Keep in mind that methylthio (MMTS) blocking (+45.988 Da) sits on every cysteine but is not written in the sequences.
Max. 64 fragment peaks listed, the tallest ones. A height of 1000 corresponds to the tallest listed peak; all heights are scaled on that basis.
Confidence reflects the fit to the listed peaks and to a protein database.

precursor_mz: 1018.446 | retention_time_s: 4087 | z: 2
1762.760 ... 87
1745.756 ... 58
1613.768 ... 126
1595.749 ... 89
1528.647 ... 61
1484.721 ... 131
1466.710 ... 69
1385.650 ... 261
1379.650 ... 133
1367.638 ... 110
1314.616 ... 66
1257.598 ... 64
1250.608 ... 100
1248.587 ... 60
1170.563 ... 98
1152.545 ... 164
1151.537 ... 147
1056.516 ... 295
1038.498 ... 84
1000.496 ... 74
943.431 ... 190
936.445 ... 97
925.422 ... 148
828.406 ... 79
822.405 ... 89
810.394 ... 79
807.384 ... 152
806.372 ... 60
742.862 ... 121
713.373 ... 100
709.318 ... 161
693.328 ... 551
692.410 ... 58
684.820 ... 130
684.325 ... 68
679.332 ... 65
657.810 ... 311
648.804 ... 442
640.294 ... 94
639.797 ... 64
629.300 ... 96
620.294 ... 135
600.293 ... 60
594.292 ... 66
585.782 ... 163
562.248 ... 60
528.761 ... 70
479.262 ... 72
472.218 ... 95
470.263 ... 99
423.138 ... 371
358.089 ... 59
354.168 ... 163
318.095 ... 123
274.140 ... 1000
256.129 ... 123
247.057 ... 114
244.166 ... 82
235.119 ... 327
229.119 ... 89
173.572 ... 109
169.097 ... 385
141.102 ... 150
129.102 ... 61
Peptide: HPHDIIDDINSGAVECPAS
Match confidence: 99%
Modifications: only the fixed ones | Elemental formula: C84H130N24O31S2 | Calculated monoisotopic mass: 2034.8775 Da | Explained intensity: 79% | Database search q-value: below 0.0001 | Organism: Mus musculus | Residues whose order the peaks leave open: H1-P2, H3-I5, P17-S19
Identified fragments: y3 (274.140); b13++ (693.328); b12-H2O++ (648.804); int PA (169.097); y4 (423.138); b2 (235.119); b12++ (657.810); b9 (1056.516); b13 (1385.650); b8 (943.431); b10-H2O (1152.545); b10++ (585.782); b3-H2O (354.168); b15++ (807.384); int PA-CO (141.102); b8-H2O (925.422); b11-H2O++ (620.294); b14 (1484.721); b13-NH3++ (684.820); b15 (1613.768); int CPA (318.095); y3-H2O (256.129); b14++ (742.862); int CP (247.057); b13-H2O (1367.638); b6 (713.373); b10 (1170.563); b11++ (629.300); int DI (229.119); b15-H2O (1595.749); b16 (1762.760); b9-H2O (1038.498); b7 (828.406); b7-H2O (810.394); int HDII (479.262); b9++ (528.761); b14-H2O (1466.710); b13-H2O++ (684.325); b12 (1314.616); b11 (1257.598); b5 (600.293)

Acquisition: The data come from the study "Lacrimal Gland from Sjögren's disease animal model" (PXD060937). The biological source of the sample is Mus musculus. Digested with trypsin. Recorded with HCD fragmentation (instrument: Orbitrap Fusion ETD).